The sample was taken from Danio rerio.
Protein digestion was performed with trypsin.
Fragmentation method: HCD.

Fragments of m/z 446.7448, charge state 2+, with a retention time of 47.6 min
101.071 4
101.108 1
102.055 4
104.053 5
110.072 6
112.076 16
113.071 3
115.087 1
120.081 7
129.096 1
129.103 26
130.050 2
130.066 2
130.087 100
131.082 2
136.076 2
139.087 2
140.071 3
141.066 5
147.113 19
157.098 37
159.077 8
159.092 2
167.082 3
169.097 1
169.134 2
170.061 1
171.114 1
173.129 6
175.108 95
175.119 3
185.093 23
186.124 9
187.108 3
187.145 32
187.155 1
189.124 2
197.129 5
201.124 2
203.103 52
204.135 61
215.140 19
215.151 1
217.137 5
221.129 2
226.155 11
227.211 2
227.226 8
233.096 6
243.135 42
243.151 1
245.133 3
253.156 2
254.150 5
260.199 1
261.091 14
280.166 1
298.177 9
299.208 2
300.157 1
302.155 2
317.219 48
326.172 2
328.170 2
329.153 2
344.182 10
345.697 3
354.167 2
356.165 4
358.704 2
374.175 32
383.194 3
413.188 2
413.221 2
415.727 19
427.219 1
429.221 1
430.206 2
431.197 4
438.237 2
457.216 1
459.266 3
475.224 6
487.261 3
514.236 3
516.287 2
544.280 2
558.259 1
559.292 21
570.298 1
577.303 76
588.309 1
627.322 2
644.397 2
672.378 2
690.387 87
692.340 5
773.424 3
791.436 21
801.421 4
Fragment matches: y1 at 147.11; y2 at 204.14; y3 at 317.22; y5 at 577.30; y6 at 690.39; y6²⁺ at 345.70; y7 at 791.44; b2 at 203.10; y1-H2O at 129.10; y1-NH3 at 130.09; y2-H2O at 186.12; y2-NH3 at 187.11; y3-H2O at 299.21; y5-H2O at 559.29; y6-H2O at 672.38; y7-H2O at 773.42; b2-H2O at 185.09; b3-H2O at 298.18; b4-H2O at 427.22; b5-H2O at 558.26; a2 at 175.11; prec-NH3²⁺ at 438.24; LG internal at 171.11; TI-CO internal at 187.15; TI-H2O internal at 197.13; TI internal at 215.14; ML-CO internal at 217.14; EM-CO internal at 233.10; IE internal at 243.14; ML internal at 245.13; EM internal at 261.09; MLG internal at 302.16; TIE-H2O internal at 326.17; TIE internal at 344.18; IEM-H2O internal at 356.17; IEM internal at 374.18; EMLG internal at 431.20; TIEM internal at 475.22; IEML internal at 487.26; imm(K) at 101.11; imm(E) at 102.06; imm(M) at 104.05
Peptide candidates: {"TTIEMLGK": 0.99}
Formula: C38H69N9O13S | Calculated monoisotopic mass: 891.4736 Da | Explained intensity: 79% | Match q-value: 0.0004 | Order not shown by the fragments: E4-M5